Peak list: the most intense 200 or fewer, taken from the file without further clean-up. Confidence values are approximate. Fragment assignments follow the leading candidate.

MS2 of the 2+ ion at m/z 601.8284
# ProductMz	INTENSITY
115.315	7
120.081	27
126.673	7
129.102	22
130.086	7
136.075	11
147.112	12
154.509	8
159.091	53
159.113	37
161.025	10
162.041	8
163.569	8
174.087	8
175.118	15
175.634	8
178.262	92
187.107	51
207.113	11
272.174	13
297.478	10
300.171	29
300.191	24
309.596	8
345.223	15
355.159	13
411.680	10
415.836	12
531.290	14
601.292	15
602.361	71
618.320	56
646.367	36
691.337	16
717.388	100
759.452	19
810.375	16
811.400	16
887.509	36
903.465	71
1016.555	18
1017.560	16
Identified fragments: 175.118 = y1 +R; 345.223 = y3 +GL; 531.290 = y5 +AD; 618.320 = y6 +S; 717.388 = y7 +V; 903.465 = y8 +W; 1016.555 = y9 +L; 187.107 = b2 +SV; 300.191 = b3 +L; 159.113 = a2; 272.174 = int. LW-CO; 300.171 = int. LW; 159.091 = imm(W); 1017.560 = y9 isotope
Top candidate: SVLWVSADGLR
Estimated probability: 0.99
Modified residues: none
Precursor error: -2.7 ppm
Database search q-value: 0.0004

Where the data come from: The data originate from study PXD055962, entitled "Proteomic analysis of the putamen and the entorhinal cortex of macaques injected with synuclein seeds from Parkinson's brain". Sample conditions: organism: Papio (baboon). Digested with trypsin. Acquisition details: instrument Orbitrap Fusion Lumos, fragmentation HCD.